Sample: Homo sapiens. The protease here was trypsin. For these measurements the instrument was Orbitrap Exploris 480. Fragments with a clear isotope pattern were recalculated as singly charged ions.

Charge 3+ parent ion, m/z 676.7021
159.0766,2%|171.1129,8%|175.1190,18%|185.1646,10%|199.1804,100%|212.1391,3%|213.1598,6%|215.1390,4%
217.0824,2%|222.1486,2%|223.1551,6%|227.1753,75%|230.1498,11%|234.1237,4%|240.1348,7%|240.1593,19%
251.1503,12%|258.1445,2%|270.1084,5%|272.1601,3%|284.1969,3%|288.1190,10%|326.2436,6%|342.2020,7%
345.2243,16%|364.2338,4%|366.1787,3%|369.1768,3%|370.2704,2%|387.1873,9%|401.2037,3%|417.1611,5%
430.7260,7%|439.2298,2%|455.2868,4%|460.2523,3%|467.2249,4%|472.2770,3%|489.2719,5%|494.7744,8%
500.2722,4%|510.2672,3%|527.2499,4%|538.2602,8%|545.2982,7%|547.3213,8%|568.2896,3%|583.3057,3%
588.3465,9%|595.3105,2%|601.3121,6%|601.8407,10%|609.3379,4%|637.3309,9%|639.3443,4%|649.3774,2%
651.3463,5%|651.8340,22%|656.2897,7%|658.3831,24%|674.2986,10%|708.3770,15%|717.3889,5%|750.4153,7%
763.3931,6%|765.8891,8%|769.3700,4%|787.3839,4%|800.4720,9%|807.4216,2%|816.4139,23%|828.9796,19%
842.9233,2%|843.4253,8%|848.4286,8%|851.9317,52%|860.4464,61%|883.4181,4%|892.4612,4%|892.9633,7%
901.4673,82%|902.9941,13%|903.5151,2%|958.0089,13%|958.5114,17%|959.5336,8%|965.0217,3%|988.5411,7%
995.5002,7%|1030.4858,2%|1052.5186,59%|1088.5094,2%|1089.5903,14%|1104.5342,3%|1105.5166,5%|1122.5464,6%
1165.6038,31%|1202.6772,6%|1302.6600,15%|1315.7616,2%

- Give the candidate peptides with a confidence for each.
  {"ILVATDIHLGFMEKDAVR": "99%"}

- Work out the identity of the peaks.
  a2 at 199.1804 | y16(2+) at 901.4673 | b2 at 227.1753 | y9 at 1052.5186 | y15(2+) at 851.9317 | y10 at 1165.6038 | y14(2+) at 816.4139 | y11(2+) at 651.8340 | y1 at 175.1190 | y17(2+) 13C at 958.5114 | y3 at 345.2243 | y11 at 1302.6600 | y12(2+) at 708.3770 | y17(2+) at 958.0089 | IH internal at 251.1503 | EK-CO internal at 230.1498 | LV-CO internal at 185.1646 | ATD internal at 288.1190 | y5 at 588.3465 | VATD internal at 387.1873 | y13(2+) at 765.8891 | VA internal at 171.1129 | y15-NH3(2+) at 843.4253 | y7 at 848.4286 | EK-H2O internal at 240.1348 | y16-H2O(2+) 13C at 892.9633 | y8 at 995.5002 | b3 at 326.2436 | y16(3+) at 601.3121 | IH-CO internal at 223.1551 | LV internal at 213.1598 | y6 at 717.3889 | ATD-H2O internal at 270.1084 | y16-H2O(2+) at 892.4612 | TDIH internal at 467.2249 | IHL internal at 364.2338 | y4 at 460.2523 | ATDI internal at 401.2037 | y15(3+) at 568.2896 | y10(2+) at 583.3057 | DIH internal at 366.1787 | LVA internal at 284.1969 | VAT internal at 272.1601 | EK internal at 258.1445 | y15-H2O(2+) at 842.9233 | TD internal at 217.0824